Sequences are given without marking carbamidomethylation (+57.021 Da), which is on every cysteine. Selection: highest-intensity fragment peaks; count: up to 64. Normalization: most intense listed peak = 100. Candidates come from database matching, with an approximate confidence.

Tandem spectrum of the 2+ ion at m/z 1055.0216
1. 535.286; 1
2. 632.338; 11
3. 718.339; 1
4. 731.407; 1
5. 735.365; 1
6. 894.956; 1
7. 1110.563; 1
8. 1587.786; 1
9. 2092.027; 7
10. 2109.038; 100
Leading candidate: GTYSLNVTYGGHQVPGSPFK (confidence 0.90)
Modified residues: none
Calculated mass: 2108.0327 Da
Precursor mass error: -1.9 ppm
Bond coverage: 6 of 19
Protein match: Filamin-A (Flna, Q8BTM8)
Residues: 1420-1439
Specificity: one end was not made by the enzyme
Matched peaks:
mz,ion
535.286,y5
632.338,y6
731.407,y7
1110.563,y11
1587.786,y15
735.365,b7
718.339,b7-NH3
2109.038,precursor

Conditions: Biological source: Mus musculus. Sample details: treatment: proximity-dependent biotinylation of Lima1 interactors; extract: anti-biotin antibody enrichment of biotinylated peptides. The protease used was trypsin. MS/MS acquired on timsTOF Pro. Where isotope peaks gave a fragment's charge, it was converted to its singly charged m/z.